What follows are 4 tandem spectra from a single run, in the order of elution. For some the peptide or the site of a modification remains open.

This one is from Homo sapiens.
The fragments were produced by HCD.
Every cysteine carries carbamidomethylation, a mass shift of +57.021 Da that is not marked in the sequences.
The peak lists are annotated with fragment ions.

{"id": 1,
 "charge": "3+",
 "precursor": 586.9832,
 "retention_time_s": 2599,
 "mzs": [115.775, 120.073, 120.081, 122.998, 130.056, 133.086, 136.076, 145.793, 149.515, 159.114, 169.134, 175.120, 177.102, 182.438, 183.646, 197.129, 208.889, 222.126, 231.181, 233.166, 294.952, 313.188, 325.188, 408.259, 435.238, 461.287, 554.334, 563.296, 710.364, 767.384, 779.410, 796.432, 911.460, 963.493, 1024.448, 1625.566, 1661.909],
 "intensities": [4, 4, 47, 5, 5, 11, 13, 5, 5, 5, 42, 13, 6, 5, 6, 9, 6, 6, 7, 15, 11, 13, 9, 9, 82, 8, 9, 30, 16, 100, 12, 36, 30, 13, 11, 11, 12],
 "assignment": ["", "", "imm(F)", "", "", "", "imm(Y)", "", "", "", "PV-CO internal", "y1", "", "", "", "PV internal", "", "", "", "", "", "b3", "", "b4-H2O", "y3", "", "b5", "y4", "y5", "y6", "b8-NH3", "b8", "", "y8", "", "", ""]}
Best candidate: QAILQQGGPVGFQPYR
Estimated confidence: high, 99%
Formula: C80H123N23O22 | Intensity explained: 70% | Protein match: E3 ubiquitin-protein ligase MARCHF6 (MARCHF6, O60337) | Location: 609-624 | Neutral mass: 1757.928 Da

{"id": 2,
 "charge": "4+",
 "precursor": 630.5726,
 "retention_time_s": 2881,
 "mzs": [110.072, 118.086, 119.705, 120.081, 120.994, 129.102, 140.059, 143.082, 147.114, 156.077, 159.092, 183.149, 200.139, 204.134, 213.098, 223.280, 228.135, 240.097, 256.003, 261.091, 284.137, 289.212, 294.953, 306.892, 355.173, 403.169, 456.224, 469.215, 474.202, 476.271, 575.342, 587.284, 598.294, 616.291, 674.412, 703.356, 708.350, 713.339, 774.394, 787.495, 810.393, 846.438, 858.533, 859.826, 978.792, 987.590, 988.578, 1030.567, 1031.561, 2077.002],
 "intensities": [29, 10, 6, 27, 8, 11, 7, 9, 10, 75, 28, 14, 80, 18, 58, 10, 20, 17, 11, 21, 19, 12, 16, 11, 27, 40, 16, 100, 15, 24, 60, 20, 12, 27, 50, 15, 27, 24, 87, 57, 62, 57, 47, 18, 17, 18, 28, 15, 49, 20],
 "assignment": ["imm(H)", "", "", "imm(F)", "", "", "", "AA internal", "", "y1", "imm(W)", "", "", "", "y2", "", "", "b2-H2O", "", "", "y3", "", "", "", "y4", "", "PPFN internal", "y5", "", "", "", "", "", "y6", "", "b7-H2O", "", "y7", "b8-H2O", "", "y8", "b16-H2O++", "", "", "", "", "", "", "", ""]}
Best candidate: EQIVHGGAPIWLEHAAPPFNAAGH
Estimated confidence: fairly high, 90%
Formula: C116H167N33O31 | Intensity explained: 46% | Protein match: E3 ubiquitin-protein ligase MARCHF6 (MARCHF6, O60337) | Location: 165-188 | Neutral mass: 2518.261 Da

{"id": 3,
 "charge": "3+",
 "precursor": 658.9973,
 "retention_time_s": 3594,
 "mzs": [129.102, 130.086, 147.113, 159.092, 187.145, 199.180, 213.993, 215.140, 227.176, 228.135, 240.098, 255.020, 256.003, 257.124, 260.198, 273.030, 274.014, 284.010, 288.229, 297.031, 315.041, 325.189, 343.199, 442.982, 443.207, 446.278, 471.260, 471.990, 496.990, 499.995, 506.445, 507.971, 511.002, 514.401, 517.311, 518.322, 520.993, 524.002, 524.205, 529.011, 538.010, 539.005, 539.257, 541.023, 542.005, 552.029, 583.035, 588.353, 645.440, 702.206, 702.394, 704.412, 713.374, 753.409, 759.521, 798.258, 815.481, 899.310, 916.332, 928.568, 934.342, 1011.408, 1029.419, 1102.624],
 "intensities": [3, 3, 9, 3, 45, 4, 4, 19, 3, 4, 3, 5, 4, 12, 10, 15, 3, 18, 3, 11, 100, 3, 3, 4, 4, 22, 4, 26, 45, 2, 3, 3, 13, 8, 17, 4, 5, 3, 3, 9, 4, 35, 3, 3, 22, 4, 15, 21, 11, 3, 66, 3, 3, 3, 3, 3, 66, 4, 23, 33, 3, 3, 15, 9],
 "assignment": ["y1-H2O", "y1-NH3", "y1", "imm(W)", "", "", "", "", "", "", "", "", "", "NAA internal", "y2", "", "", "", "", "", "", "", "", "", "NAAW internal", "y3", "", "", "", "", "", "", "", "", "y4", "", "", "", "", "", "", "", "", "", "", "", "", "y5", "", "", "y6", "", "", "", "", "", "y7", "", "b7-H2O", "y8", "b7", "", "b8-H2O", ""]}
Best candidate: IQQCCEN[Deamidated]ILLNAAWLK
Estimated confidence: medium, 65%
Not ruled out: IQ[Deamidated]QCCENILLNAAWLK, very low, 25%; IQQ[Deamidated]CCENILLNAAWLK, very low, 10%
Protein match: Puromycin-sensitive aminopeptidase (NPEPPS, P55786) | Location: 884-899 | Neutral mass: 1973.970 Da

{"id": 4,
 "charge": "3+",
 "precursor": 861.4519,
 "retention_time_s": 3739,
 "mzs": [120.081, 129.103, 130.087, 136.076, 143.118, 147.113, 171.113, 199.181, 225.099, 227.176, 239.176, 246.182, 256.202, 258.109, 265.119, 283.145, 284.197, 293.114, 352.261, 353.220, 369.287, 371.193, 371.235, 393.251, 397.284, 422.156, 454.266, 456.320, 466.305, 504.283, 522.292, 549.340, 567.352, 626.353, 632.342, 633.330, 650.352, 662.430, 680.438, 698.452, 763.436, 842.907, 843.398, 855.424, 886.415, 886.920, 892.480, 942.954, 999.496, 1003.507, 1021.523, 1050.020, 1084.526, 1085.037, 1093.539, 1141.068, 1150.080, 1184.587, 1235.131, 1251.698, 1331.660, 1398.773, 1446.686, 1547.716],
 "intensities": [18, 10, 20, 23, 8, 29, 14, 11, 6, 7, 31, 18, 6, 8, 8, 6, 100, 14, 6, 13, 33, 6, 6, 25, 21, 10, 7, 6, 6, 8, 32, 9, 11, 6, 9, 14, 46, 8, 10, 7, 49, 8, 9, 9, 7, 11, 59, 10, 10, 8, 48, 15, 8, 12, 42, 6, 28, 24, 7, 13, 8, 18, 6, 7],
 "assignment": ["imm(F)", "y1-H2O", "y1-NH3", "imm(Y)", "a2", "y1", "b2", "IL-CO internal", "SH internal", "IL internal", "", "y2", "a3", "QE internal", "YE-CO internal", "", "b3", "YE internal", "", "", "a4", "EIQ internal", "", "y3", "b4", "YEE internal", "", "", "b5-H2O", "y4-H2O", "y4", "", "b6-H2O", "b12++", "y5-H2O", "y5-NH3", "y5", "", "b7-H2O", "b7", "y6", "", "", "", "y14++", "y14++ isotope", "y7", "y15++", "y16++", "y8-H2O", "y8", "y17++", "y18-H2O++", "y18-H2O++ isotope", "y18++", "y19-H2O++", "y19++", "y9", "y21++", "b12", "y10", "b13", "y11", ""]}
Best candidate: LGILSTLLSHTDFYEEIQEFVK
Estimated confidence: high, 99%
Formula: C120H184N26O37 | Intensity explained: 88% | Protein match: Puromycin-sensitive aminopeptidase (NPEPPS, P55786) | Location: 659-680 | Neutral mass: 2581.334 Da